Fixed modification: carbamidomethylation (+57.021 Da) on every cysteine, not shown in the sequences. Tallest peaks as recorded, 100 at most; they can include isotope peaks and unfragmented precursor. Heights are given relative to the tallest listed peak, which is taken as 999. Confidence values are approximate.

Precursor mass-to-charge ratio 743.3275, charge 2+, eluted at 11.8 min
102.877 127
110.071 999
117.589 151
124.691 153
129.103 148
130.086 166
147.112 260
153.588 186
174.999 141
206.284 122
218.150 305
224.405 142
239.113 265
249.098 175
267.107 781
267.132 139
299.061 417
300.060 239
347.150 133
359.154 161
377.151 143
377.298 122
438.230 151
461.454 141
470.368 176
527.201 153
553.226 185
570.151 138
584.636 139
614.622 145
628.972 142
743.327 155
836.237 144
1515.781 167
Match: HEQGAGHMAEGYAK
Est. probability: 0.90
Elemental formula: C62H92N20O21S
Monoisotopic mass: 1484.6467 Da
Precursor error: -4.2 ppm
Backbone bonds with an ion: 6 of 13
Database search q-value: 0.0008
Source protein: Acetolactate synthase (ilvI, A0A0K2G8J7)
Precursor neutral mass: 1484.640 Da
Order taken from the database: H1-E2, Q3-H7, M8-E10
Annotated peaks: y1+ 147.11, y2+ 218.15, y4+ 438.23, b2+ 267.11, b7++ 359.15, b11++ 553.23, y1-H2O+ 129.10, y1-NH3+ 130.09, b2-H2O+ 249.10, b3-H2O+ 377.15, a2+ 239.11, precursor++ 743.33, immonium H 110.07

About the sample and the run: The biological source of the sample is Nitrospira moscoviensis. Sample details: run type: fraction series; strain: M-1; genome: NZ_CP011801.1; material: cells; medium: NOB mineral salts medium with nitrite; setting: membrane bioreactor, steady state; extract: soluble protein fraction, high pH reversed-phase fractionated; fraction: high pH fraction 8. Digestion was done with trypsin. Measurements were performed with Q Exactive as the instrument.